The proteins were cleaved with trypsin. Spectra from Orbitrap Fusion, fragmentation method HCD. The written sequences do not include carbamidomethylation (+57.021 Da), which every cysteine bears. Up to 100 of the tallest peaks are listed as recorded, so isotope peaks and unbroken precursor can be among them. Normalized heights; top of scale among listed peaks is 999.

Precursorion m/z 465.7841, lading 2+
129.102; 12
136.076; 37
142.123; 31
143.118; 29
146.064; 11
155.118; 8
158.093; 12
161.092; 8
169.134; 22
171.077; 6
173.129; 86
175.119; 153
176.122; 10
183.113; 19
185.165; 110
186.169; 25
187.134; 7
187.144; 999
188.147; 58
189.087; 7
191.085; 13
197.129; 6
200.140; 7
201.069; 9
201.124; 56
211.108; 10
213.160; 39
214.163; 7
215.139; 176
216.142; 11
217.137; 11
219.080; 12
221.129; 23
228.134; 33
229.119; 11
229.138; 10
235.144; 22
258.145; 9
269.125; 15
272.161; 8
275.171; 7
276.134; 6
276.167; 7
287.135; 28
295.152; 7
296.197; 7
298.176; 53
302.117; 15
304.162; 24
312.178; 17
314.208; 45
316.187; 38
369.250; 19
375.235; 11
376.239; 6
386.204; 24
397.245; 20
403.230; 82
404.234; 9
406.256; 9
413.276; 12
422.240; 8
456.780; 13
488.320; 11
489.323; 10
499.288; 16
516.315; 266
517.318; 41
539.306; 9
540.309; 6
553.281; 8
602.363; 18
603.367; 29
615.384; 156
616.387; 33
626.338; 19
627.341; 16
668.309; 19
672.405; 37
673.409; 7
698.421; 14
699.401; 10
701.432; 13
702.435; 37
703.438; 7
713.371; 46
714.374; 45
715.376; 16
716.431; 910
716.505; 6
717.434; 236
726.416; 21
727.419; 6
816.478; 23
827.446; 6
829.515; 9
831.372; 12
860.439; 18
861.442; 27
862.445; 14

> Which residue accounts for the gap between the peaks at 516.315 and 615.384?
The observed gap, 99.069, agrees with the residue mass of valine (V), 99.068.

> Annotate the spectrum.
175.119 -> y(1) +R, 304.162 -> y(2) +E, 403.230 -> y(3) +V, 516.315 -> y(4) +L, 615.384 -> y(5) +V, 716.431 -> y(6) +T, 829.515 -> y(7) +I, 215.139 -> b(2) +TI, 316.187 -> b(3) +T, 158.093 -> y(1)-NH3, 287.135 -> y(2)-NH3, 386.204 -> y(3)-NH3, 499.288 -> y(4)-NH3, 698.421 -> y(6)-H2O, 699.401 -> y(6)-NH3, 406.256 -> y(7)-H2O^2+, 197.129 -> b(2)-H2O, 298.176 -> b(3)-H2O, 397.245 -> b(4)-H2O, 187.144 -> a(2), 456.780 -> p-H2O^2+, 173.129 -> int. TV-CO, 183.113 -> int. TV-H2O, 185.165 -> int. VL-CO, 201.124 -> int. TV, 211.108 -> int. VE-H2O, 213.160 -> int. VL, 229.119 -> int. VE, 296.197 -> int. ITV-H2O, 314.208 -> int. ITV, 413.276 -> int. TVLV, 176.122 -> y(1) isotope, 186.169 -> int. VL-CO isotope, 188.147 -> a(2) isotope, 214.163 -> int. VL isotope, 216.142 -> b(2) isotope, 404.234 -> y(3) isotope, 517.318 -> y(4) isotope, 616.387 -> y(5) isotope, 717.434 -> y(6) isotope

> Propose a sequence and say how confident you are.
TITVLVER (99%)
Likely co-fragmented peptide: VYDMFQK [z=2] - 275.171 -> y(2), 422.240 -> y(3), 553.281 -> y(4), 668.309 -> y(5), 831.372 -> y(6)